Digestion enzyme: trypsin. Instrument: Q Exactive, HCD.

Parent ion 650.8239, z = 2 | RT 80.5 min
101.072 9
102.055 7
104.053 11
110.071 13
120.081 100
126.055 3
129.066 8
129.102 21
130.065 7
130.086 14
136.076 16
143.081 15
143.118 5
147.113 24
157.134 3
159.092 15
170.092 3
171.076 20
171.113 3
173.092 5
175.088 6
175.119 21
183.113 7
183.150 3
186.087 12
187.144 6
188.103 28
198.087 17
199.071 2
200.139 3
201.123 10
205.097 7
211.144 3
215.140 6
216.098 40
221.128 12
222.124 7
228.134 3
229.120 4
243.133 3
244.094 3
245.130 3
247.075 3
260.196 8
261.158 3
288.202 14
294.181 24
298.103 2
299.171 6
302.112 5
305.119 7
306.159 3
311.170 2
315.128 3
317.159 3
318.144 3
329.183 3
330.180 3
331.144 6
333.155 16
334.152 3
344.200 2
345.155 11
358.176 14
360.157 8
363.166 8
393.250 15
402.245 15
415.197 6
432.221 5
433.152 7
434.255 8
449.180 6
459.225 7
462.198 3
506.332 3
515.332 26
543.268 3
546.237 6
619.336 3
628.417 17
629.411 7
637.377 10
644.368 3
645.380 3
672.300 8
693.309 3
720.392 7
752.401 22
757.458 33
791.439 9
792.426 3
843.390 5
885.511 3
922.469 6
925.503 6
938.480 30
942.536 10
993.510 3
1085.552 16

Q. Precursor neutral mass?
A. Computed: 1299.633 Da. Method: (m/z − 1.00728) × 2.

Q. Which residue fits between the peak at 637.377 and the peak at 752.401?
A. Gap of 115.024 observed, consistent with residue mass 115.027 for aspartate (D).

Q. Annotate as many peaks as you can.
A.
104.053 → imm. M
120.081 → imm. F
129.102 → y1-H2O
130.086 → y1-NH3
147.113 → y1
159.092 → imm. W
188.103 → a2
198.087 → b2-H2O
199.071 → b2-NH3
216.098 → b2
294.181 → y2
344.200 → int(MLV)
345.155 → b3-H2O
360.157 → int(DML)
363.166 → b3
393.250 → y3
433.152 → int(WDM)
449.180 → int(FWD)
459.225 → int(DMLV)
506.332 → y4
546.237 → int(WDML)
637.377 → y5
752.401 → y6
938.480 → y7
1085.552 → y8

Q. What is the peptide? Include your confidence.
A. NTFWDMLVFK
Match probability: 0.99
Other contenders: none close

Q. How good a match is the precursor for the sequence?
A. That is an error of +0.8 ppm, since the calculated m/z is 650.8234.